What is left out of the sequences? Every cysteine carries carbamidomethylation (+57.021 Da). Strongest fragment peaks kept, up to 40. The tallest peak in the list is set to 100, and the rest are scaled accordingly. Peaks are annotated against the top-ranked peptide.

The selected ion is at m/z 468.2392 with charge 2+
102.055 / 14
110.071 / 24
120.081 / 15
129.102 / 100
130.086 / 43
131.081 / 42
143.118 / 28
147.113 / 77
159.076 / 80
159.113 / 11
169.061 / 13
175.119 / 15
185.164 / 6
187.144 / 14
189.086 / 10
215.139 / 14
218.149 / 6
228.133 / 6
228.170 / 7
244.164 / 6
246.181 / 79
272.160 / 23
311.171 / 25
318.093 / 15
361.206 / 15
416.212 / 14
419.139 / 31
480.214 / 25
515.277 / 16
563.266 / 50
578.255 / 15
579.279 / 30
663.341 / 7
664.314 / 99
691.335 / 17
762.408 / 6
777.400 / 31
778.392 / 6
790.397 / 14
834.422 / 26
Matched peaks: y1-H2O = 129.102, y1-NH3 = 130.086, a2 = 131.081, y1 = 147.113, b2 = 159.076, internal LT-CO = 187.144, internal TS = 189.086, internal LT = 215.139, y2-H2O = 228.170, a3 = 244.164, y2 = 246.181, b3 = 272.160, internal SDD = 318.093, y3 = 361.206, internal TSDD = 419.139, y5 = 563.266, y6 = 664.314, y7 = 777.400, y8 = 834.422
First choice: TGLTSDDVK
Confidence in the match: secure, 99%
Lower-ranked matches: none found
Modified residues: none
Formula: C38H66N10O17
Monoisotopic mass: 934.4607 Da
Error: +3.3 ppm
Intensity explained: 71%
Backbone bonds with an ion: 7 of 8
Source protein: Probable E3 ubiquitin-protein ligase HERC1 (HERC1, Q15751)
Position in protein: 2442-2450
Species: Homo sapiens
Observed mass: 934.464 Da
Residues whose order the peaks leave open: S5-D6

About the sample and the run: Taxonomy: Homo sapiens. Recorded for this sample: strain: primary erythroid progenitor (CFU-E) cells; material: whole cell lysate; clinical group: healthy donor; treatment: unstimulated, growth factor deprived; method: label-free LC-MS/MS, Q Exactive. Digestion of the proteins employed trypsin. The data were collected using HCD fragmentation.